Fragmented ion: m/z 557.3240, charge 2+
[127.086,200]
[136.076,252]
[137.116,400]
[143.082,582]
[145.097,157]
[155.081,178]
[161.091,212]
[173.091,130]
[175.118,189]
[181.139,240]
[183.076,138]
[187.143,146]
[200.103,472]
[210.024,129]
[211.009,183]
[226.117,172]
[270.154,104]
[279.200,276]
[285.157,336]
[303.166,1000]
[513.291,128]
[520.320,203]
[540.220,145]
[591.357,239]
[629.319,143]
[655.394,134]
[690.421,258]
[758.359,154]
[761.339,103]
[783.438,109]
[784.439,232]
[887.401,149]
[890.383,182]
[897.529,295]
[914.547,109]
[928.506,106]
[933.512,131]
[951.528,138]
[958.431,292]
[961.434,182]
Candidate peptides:
#1 AQIEDTLR[Label:13C(6)]R[Label:13C(6)] (45%)
#2 anything else (55%)
Observed mass: 1112.633 Da
Peak identities:
181.139: y1+
279.200: y4++
914.547: y7+
200.103: b2+
933.512: b8+
655.394: y5-NH3+
784.439: y6-NH3+
897.529: y7-NH3+
513.291: y8-NH3++
183.076: b2-NH3+

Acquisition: Source organism: Homo sapiens. Sample details: strain: HEK293T; material: cells; extract: FLAG pull-down of PP7-tagged RNA. Cleavage enzyme: trypsin. Instrument: Orbitrap Fusion, HCD.